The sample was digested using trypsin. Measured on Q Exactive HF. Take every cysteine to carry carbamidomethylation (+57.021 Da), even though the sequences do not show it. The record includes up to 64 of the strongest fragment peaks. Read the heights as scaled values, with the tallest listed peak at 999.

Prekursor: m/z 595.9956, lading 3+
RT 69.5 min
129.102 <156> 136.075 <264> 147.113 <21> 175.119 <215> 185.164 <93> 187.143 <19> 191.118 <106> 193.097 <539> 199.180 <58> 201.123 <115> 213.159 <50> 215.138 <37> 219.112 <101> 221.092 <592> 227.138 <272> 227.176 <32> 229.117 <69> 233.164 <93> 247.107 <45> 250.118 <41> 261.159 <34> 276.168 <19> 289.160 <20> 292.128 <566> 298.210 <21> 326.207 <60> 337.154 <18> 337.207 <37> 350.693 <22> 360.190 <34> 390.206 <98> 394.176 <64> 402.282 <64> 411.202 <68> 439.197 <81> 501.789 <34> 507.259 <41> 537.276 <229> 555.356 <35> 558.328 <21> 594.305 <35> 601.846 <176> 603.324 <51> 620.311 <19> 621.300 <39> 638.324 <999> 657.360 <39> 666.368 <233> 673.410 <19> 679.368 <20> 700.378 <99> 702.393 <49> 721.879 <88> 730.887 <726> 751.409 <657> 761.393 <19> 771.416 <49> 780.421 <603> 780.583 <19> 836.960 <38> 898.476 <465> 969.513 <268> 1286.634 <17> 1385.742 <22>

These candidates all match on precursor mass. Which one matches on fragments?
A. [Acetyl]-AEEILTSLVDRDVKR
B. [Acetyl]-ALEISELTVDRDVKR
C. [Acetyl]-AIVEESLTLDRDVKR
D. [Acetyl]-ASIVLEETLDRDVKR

Candidate C. Matching b and y ions: 5 for A, 7 for B, 13 for C and 6 for D.

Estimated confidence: near certain, 99%
Marked peaks:
175.119,y1
402.282,y3
673.410,y5
337.207,y5(2+)
501.789,y8(2+)
558.328,y9(2+)
601.846,y10(2+)
666.368,y11(2+)
730.887,y12(2+)
780.421,y13(2+)
836.960,y14(2+)
227.138,b2
326.207,b3
771.416,y6-NH3
657.360,y11-H2O(2+)
721.879,y12-H2O(2+)
298.210,a3
Probably co-isolated: GYAFITFTNR (2+), giving b2 221.092, y2 289.160, b3 292.128, y3 390.206, b4 439.197, y4 537.276, y5 638.324, y6 751.409, y7 898.476, y8 969.513